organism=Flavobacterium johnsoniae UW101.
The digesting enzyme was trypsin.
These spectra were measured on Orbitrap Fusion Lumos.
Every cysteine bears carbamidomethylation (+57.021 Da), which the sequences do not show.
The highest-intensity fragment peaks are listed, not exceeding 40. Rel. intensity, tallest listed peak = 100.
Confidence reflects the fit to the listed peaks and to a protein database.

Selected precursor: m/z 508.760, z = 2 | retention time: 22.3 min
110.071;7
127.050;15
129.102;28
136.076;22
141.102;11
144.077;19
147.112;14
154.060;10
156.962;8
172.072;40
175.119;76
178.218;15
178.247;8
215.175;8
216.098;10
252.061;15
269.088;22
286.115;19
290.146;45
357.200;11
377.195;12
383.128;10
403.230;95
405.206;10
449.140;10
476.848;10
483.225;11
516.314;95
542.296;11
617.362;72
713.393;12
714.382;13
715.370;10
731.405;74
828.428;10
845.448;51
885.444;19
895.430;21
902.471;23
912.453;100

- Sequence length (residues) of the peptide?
  9 residues.

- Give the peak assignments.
  175.12  y1 +R
290.15  y2 +D
403.23  y3 +L
516.31  y4 +I
617.36  y5 +T
731.41  y6 +N
845.45  y7 +N
902.47  y8 +G
172.07  b2 +NG
286.12  b3 +N
713.39  y6-H2O
714.38  y6-NH3
357.20  y6-H2O^2
828.43  y7-NH3
885.44  y8-NH3
154.06  b2-H2O
269.09  b3-NH3
383.13  b4-NH3
144.08  a2
216.10  internal NT

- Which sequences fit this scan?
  {"NGNNTILDR": "almost certain, 99%"}

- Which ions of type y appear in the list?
  y1, y2, y3, y4, y5, y6, y7 and y8.

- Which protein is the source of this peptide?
  Secretion system C-terminal sorting domain-containing protein (Fjoh_1188, A5FKP5), residues 1078 to 1086.